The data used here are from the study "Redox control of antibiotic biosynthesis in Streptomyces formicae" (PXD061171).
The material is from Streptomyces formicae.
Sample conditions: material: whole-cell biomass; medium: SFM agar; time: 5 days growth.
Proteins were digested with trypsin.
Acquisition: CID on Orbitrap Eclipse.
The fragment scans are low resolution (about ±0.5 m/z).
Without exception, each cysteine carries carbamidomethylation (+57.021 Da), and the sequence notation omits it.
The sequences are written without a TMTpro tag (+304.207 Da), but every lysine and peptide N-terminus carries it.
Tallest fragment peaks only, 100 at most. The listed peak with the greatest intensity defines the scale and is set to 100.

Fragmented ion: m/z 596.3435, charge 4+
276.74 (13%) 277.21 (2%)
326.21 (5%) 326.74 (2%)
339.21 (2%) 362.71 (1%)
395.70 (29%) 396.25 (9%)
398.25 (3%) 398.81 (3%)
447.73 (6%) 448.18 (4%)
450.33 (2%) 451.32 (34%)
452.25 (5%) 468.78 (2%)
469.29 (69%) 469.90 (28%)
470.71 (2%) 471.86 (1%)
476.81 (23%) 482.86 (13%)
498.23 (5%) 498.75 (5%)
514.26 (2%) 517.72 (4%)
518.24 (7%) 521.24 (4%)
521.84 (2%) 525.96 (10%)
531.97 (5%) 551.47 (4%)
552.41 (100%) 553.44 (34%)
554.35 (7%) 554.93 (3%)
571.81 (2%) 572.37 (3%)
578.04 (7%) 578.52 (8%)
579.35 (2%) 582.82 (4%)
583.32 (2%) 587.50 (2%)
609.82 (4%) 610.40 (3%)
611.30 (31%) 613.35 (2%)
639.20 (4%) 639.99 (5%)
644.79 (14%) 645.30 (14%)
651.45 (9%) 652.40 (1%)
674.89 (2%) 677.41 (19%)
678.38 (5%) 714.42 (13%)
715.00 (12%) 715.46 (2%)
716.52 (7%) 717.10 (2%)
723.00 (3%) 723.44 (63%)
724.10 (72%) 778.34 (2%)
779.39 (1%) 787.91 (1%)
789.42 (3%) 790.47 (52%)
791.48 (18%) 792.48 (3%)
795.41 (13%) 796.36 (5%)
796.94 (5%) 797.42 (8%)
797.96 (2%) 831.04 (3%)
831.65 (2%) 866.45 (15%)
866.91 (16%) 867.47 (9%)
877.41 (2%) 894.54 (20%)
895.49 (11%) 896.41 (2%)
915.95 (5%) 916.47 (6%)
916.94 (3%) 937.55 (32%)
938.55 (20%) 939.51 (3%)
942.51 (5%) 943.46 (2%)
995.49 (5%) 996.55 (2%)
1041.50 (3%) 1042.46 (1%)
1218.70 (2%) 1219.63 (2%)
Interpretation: DGSLLFPAINVNDAVTK (very strong)
Formula: C95[13C]14H178N22[15N]4O32; Share of listed intensity explained: 51%; Cleavages seen: 10 of 16; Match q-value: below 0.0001; Organism: Streptomyces formicae; Order not fixed by the main ion series: D1-L4, P7-I9, N12-D13
Peak annotations: 276.74 = y2++ | 326.21 = y3++ | 395.70 = b5++ | 451.32 = y1+ | 452.25 = y1+ 13C | 469.29 = b6++ | 525.96 = y7++ | 552.41 = y2+ | 582.82 = y8++ | 609.82 = b9++ | 651.45 = y3+ | 652.40 = y3+ 13C | 677.41 = b4+ | 678.38 = b4+ 13C | 714.42 = y11-H2O++ | 716.52 = b11++ | 723.44 = y11++ | 790.47 = b5+ | 791.48 = b5+ 13C | 796.94 = y12++ | 831.04 = b13++ | 866.91 = b14++ | 937.55 = b6+ | 938.55 = b6+ 13C | 1218.70 = b9+ | 1219.63 = b9+ 13C